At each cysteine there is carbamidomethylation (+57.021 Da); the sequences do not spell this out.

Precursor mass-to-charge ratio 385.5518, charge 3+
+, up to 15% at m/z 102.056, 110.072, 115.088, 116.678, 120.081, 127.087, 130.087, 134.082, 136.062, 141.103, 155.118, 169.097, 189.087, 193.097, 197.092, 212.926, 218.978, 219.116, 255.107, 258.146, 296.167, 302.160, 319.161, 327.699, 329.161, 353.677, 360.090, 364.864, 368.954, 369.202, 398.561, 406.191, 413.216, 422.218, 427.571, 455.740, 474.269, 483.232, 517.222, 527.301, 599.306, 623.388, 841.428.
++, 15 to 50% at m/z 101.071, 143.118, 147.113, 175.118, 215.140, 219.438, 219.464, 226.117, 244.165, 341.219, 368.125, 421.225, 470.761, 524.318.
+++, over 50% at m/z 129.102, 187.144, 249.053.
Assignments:
147.113  y1
244.165  y2
341.219  y3
599.306  y5
421.225  y7++
470.761  y8++
527.301  y9++
215.140  b2
129.102  y1-H2O
130.087  y1-NH3
187.144  a2
102.056  imm E
Ranking:
* TLVNKEEPPK (confidence 99%)
PTMs: none; Monoisotopic mass: 1153.6343 Da; Error: -0.6 ppm; Matched intensity: 35%; Cleavages seen: 7 of 9; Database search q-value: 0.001; From protein: Polymerase delta-interacting protein 3 (POLDIP3, Q9BY77); Position in protein: 256-265

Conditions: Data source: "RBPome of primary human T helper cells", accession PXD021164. Biological source: Homo sapiens. Peptides were generated by digestion with trypsin. Recorded with HCD fragmentation (instrument: Q Exactive HF).